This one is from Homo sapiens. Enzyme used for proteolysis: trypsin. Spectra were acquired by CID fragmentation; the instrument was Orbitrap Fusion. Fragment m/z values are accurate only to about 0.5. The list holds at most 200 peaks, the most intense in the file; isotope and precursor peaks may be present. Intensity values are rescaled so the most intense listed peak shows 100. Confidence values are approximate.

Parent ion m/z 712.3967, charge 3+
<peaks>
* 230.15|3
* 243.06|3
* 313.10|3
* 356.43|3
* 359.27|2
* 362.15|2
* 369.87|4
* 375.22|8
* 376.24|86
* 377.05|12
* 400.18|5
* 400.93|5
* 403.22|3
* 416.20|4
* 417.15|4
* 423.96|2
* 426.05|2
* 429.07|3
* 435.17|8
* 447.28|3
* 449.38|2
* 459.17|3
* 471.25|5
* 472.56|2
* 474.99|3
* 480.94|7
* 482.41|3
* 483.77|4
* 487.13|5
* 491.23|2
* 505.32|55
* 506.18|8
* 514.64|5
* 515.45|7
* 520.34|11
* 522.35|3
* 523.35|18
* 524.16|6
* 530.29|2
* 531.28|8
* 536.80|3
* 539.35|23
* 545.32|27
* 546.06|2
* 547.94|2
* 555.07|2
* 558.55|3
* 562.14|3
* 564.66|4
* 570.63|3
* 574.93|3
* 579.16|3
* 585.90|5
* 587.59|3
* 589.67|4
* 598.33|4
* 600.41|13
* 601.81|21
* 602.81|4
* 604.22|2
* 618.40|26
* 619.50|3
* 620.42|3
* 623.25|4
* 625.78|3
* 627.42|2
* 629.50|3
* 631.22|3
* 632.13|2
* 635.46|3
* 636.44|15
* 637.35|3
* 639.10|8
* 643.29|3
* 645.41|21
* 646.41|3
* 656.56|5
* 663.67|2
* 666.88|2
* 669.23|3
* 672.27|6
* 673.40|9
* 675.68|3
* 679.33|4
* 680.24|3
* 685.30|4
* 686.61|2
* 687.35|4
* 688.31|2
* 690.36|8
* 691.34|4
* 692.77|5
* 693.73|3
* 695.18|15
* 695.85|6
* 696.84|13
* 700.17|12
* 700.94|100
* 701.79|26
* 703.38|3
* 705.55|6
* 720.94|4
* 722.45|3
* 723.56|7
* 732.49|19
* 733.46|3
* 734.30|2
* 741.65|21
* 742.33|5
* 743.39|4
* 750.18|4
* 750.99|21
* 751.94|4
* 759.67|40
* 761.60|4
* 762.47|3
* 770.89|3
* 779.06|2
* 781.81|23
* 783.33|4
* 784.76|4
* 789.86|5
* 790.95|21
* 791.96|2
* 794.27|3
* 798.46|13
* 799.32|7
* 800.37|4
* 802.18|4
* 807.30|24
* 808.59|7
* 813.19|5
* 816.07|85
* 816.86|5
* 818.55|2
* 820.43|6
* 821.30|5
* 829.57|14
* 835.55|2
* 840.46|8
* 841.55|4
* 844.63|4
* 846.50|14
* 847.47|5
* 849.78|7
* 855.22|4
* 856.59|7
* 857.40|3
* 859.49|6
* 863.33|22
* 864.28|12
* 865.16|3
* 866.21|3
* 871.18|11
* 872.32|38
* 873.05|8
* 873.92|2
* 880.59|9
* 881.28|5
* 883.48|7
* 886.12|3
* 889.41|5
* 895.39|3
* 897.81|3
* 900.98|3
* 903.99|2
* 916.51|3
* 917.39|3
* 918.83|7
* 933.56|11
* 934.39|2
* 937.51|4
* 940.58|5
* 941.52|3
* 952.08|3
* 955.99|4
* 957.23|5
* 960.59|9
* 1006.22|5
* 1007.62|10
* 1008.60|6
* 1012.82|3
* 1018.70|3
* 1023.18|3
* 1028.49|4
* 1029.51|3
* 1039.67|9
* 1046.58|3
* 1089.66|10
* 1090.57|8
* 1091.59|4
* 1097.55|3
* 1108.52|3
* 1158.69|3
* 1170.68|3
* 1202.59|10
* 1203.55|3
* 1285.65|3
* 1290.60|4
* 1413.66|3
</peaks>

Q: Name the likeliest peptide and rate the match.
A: [+229.1629]-AVSISC[+57.0215]LELSNNLEK[+229.1629] (confident)

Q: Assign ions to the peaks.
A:
ion	m/z
y1	376.24
b13++	816.07
y2	505.32
b12++	759.67
b8++	545.32
y3	618.40
b9++	601.81
y4	732.49
y5	846.50
b4	600.41
y1 isotope	377.05
y6	933.56
b9	1202.59
b8	1089.66
b7	960.59
b14++	880.59
b8 isotope	1090.57
y2 isotope	506.18
b2	400.18
b5	687.35
y4 isotope	733.46
y3 isotope	619.50
b9 isotope	1203.55
y7	1046.58
y6 isotope	934.39

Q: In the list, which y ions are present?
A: y1, y2, y3, y4, y5, y6 and y7.

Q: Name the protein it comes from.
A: Proton-coupled zinc antiporter SLC30A1 (SLC30A1, Q9Y6M5), residues 464 to 478.

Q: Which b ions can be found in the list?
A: b2, b4, b5, b7, b8, b9, b12, b13 and b14.

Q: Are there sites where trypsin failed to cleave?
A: Missed cleavages: none.